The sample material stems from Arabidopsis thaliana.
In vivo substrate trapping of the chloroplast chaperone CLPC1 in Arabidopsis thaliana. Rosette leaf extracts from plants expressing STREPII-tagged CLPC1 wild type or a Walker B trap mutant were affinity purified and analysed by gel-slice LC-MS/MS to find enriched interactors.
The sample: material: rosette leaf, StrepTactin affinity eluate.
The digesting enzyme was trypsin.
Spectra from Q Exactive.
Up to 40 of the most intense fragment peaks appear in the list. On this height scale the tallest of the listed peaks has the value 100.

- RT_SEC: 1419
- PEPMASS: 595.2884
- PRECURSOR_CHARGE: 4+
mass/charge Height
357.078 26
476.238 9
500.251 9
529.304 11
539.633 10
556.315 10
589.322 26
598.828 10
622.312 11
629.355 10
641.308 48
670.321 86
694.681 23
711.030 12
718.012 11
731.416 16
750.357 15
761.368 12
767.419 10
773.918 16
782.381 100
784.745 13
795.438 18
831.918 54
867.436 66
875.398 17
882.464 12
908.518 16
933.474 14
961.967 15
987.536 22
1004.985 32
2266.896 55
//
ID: [Acetyl]-ANAASGMAVHDDC[Carbamidomethyl]KLKFMELK
Conf.: 99%
Also possible: none
Elemental formula: C101H164N28O32S3 | Error: +0.7 ppm | Share of listed intensity explained: 55% | Bond coverage: 10 of 20 | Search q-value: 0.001 | Neutral mass: 2377.124 Da | Order not shown by the fragments: A1-A4, C13-K14, K16-K21
Ions assigned: {"y6": 795.438, "y7": 908.518, "y9++": 598.828, "y11+++": 476.238, "y12++": 782.381, "y13++": 831.918, "y14++": 867.436, "y15+++": 622.312, "y16+++": 641.308, "y17++": 1004.985, "y17+++": 670.321}